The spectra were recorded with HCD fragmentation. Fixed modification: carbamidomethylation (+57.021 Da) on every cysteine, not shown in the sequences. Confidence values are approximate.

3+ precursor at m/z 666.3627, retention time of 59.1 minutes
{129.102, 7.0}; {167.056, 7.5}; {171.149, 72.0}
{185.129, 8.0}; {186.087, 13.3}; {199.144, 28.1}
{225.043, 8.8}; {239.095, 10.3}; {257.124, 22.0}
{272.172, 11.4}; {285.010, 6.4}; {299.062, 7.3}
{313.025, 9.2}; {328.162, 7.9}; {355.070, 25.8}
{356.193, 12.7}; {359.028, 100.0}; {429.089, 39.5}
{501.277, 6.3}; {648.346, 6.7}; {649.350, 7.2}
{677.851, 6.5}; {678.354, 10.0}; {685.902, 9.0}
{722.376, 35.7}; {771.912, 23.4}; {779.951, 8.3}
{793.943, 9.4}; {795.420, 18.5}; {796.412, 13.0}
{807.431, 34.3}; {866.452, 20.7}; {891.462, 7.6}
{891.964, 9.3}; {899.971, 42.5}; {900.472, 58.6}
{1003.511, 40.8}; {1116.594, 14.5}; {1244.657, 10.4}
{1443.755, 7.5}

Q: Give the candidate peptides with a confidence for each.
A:
  VVGQAVAQQIHAFFTQPR, 0.99

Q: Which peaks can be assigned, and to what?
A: 171.15 (a2) | 186.09 (internal GQ) | 199.14 (b2) | 257.12 (internal QQ) | 272.17 (y2) | 328.16 (internal AQQ) | 356.19 (internal VGQA) | 501.28 (y4) | 648.35 (y5) | 677.85 (y11-H2O++) | 678.35 (y11-H2O++ M+1) | 722.38 (y12++) | 771.91 (y13++) | 795.42 (y6) | 807.43 (y14++) | 866.45 (y7) | 891.46 (y16-NH3++) | 891.96 (y16-NH3++ M+1) | 899.97 (y16++) | 900.47 (y16++ M+1) | 1003.51 (y8) | 1116.59 (y9) | 1244.66 (y10) | 1443.76 (y12)